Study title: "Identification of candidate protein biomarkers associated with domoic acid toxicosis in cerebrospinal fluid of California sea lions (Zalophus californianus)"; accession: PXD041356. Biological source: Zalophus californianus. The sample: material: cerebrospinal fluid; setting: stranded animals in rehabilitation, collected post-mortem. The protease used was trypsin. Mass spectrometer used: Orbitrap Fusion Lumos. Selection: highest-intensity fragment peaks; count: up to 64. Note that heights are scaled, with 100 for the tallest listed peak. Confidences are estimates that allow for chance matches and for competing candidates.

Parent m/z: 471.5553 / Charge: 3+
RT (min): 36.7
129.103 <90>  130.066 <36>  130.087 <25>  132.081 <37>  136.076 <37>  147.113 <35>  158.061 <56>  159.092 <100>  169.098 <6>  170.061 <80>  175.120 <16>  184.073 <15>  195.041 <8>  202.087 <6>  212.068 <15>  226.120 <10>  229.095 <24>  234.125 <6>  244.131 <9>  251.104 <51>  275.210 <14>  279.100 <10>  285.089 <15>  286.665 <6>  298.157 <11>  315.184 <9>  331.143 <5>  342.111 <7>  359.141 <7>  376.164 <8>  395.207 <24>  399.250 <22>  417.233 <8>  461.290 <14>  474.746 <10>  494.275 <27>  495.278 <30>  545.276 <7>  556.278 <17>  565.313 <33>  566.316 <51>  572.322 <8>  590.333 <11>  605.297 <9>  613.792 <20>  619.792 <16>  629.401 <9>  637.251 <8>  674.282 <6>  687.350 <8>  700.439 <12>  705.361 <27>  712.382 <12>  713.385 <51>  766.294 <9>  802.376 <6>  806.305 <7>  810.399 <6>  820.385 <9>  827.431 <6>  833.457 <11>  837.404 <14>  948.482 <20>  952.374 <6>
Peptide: WDYDKDEWKK (0.99)
Chemical formula: C66H89N15O20
Monoisotopic mass: 1411.6408 Da
Error: +2.3 ppm
Share of listed intensity explained: 37%
Bond coverage: 9 of 9
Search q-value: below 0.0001
Peak assignments:
129.103 <90> [y(1)-H2O]  130.066 <36> [unassigned]  130.087 <25> [y(1)-NH3]  132.081 <37> [unassigned]  136.076 <37> [imm(Y)]  147.113 <35> [y(1)]  158.061 <56> [unassigned]  159.092 <100> [imm(W)]  169.098 <6> [unassigned]  170.061 <80> [unassigned]  175.120 <16> [unassigned]  184.073 <15> [unassigned]  195.041 <8> [unassigned]  202.087 <6> [unassigned]  212.068 <15> [unassigned]  226.120 <10> [unassigned]  229.095 <24> [unassigned]  234.125 <6> [unassigned]  244.131 <9> [unassigned]  251.104 <51> [unassigned]  275.210 <14> [y(2)]  279.100 <10> [unassigned]  285.089 <15> [unassigned]  286.665 <6> [y(4)-H2O^2]  298.157 <11> [unassigned]  315.184 <9> [unassigned]  331.143 <5> [unassigned]  342.111 <7> [unassigned]  359.141 <7> [unassigned]  376.164 <8> [unassigned]  395.207 <24> [unassigned]  399.250 <22> [unassigned]  417.233 <8> [y(6)^2]  461.290 <14> [y(3)]  474.746 <10> [y(7)^2]  494.275 <27> [unassigned]  495.278 <30> [unassigned]  545.276 <7> [unassigned]  556.278 <17> [y(8)^2]  565.313 <33> [unassigned]  566.316 <51> [unassigned]  572.322 <8> [y(4)-H2O]  590.333 <11> [y(4)]  605.297 <9> [unassigned]  613.792 <20> [y(9)^2]  619.792 <16> [unassigned]  629.401 <9> [unassigned]  637.251 <8> [unassigned]  674.282 <6> [unassigned]  687.350 <8> [y(5)-H2O]  700.439 <12> [unassigned]  705.361 <27> [y(5)]  712.382 <12> [unassigned]  713.385 <51> [unassigned]  766.294 <9> [unassigned]  802.376 <6> [unassigned]  806.305 <7> [b(6)-NH3]  810.399 <6> [unassigned]  820.385 <9> [unassigned]  827.431 <6> [unassigned]  833.457 <11> [y(6)]  837.404 <14> [unassigned]  948.482 <20> [y(7)]  952.374 <6> [b(7)]
Looks chimeric with: NNFAVGYR/2 at m/z 470.74, with y(1) 175.120, b(2) 229.095, b(3) 376.164, y(3) 395.207, y(4) 494.275, y(5) 565.313, y(6) 712.382